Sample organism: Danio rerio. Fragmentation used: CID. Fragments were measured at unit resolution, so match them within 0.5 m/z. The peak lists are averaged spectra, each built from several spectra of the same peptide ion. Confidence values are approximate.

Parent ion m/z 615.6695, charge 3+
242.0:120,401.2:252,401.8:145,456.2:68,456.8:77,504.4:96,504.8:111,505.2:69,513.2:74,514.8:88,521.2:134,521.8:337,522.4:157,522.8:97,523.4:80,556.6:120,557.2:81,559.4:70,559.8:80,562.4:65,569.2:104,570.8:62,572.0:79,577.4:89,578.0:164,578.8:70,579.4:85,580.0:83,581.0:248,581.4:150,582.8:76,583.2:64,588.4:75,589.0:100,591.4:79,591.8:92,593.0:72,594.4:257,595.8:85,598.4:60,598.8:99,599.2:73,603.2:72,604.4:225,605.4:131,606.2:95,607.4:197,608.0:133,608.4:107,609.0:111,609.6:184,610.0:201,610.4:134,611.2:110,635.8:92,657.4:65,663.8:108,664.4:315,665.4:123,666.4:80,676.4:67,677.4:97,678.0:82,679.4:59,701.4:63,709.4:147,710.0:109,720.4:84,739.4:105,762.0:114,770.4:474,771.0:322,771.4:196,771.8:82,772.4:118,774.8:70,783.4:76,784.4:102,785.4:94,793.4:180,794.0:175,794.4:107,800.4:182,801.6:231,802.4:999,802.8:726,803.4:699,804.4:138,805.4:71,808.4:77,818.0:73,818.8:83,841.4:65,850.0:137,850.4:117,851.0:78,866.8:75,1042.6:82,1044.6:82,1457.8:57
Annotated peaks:
607.4  y5
664.4  y6
801.6  y7
401.2  y7²⁺
1042.6  y9
521.8  y9²⁺
579.4  y10²⁺
635.8  y11²⁺
709.4  y12²⁺
802.4  y14²⁺
866.8  y15²⁺
1044.6  b9
591.8  b10²⁺
663.8  b12²⁺
850.0  b15²⁺
783.4  y7-H2O
557.2  b5-H2O
784.4  y7-NH3 or b14-H2O²⁺
793.4  b14²⁺ or y14-H2O²⁺
610.0  prec-H2O³⁺
665.4  y6+i
Leading candidate: LKGEM[+15.9949]LDLQHGSLFLK (confidence 99%)
Modified residues: oxidation on M5 | Chemical formula: C83H137N21O24S | Calculated mass: 1843.9866 Da | Source protein: L-lactate dehydrogenase B-A chain (ldhba, Q9PVK4)